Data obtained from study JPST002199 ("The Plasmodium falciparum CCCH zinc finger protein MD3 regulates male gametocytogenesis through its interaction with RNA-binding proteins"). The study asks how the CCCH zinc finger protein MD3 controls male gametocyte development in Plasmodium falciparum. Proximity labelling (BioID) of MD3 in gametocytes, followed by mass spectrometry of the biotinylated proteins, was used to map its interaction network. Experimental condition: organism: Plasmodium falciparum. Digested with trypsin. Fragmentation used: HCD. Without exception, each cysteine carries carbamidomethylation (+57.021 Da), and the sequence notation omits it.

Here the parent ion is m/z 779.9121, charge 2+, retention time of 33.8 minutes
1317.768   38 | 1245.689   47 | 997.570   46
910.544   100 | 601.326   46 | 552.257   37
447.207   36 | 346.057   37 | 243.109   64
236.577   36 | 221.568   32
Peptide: NQATFSPIVTVEPR [fairly confident]
PTMs: none | Chemical formula: C69H111N19O22 | Explained intensity: 58% | Cleavages seen: 5 of 13 | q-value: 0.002
Ion assignments: 243.109 [b2], 601.326 [y5], 910.544 [y8], 997.570 [y9], 1245.689 [y11]